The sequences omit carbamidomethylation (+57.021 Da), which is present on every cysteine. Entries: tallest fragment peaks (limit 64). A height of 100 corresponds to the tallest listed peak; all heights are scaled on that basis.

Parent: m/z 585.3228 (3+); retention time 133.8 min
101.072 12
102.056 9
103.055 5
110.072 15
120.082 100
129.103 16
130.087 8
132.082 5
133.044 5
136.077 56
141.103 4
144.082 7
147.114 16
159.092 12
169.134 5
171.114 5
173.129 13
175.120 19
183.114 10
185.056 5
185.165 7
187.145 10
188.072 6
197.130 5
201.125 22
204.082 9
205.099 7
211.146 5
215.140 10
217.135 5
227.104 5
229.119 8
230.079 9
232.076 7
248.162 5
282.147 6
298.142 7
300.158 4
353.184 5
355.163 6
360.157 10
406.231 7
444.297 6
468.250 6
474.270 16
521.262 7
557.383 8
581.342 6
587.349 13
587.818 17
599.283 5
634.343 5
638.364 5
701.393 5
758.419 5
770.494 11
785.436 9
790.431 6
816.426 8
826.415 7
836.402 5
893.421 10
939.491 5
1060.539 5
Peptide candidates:
1) IGPAEILPFDINPTTR (prob. 90%)
Modifications: none
Molecular formula: C80H128N20O24
Mass error: +3.2 ppm
Share of listed intensity explained: 31%
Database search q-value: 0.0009
Observed mass: 1752.947 Da
Labelled peaks:
102.056: immonium E
120.082: immonium F
171.114: b2
175.120: y1
282.147: internal-PTT-H2O
298.142: internal-PAE
300.158: internal-PTT
355.163: internal-GPAE
360.157: internal-PFD
468.250: b5
474.270: y4
701.393: y6
816.426: y7
1060.539: y9

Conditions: Biological source: Candida albicans. Experimental condition: material: isolated mitochondria; extract: FASP trypsin digest. Proteins were cut into peptides with trypsin. Instrument: LTQ Orbitrap Elite (fragmentation by HCD).